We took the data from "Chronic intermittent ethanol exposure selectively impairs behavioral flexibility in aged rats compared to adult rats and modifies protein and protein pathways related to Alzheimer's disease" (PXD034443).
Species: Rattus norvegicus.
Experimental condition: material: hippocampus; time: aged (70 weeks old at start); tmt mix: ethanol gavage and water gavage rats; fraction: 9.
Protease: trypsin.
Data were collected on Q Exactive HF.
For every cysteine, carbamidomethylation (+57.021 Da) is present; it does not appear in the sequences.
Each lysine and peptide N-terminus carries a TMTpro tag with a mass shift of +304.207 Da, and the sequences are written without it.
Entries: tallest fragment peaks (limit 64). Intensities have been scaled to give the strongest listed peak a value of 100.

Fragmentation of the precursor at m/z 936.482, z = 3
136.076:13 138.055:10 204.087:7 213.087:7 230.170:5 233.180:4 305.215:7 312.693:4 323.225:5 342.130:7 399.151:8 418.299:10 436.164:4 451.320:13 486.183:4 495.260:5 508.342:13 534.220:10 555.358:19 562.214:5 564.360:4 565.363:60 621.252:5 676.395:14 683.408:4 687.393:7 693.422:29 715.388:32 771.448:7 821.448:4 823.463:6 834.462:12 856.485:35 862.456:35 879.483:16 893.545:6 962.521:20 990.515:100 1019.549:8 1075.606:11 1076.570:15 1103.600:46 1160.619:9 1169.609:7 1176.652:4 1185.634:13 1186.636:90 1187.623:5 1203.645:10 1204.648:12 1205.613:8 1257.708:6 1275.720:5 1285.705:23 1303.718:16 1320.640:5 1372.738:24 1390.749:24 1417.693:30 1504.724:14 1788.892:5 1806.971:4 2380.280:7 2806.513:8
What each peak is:
451.320 y_1 +K
508.342 y_2 +G
565.363 y_3 +G
693.422 y_4 +Q
856.485 y_5 +Y
1019.549 y_6 +Y
1076.570 y_7 +G
1205.613 y_8 +E
1320.640 y_9 +D
1417.693 y_10 +P
1504.724 y_11 +S
418.299 b_1 +L
555.358 b_2 +H
715.388 b_3 +C
862.456 b_4 +F
990.515 b_5 +Q
1103.600 b_6 +L
1204.648 b_7 +T
1303.718 b_8 +V
1390.749 b_9 +S
1788.892 b_13
676.395 y_4-17
1186.636 b_7-18
1187.623 b_7-17
1285.705 b_8-18
1372.738 b_9-18
687.393 a_3
834.462 a_4
962.521 a_5
1075.606 a_6
1176.652 a_7
1275.720 a_8
213.087 internal PD
342.130 internal PDE
399.151 internal PDEG
436.164 internal CFQ
562.214 internal PDEGY
136.076 imm(Y)
305.215 intact tag
Candidate sequences:
  LHCFQLTVSPDEGYYQGGK (confidence 0.99)
Matched intensity: 82% | Bonds covered: 18 of 18 | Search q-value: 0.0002 | Species: Rattus norvegicus | Precursor neutral mass: 2806.424 Da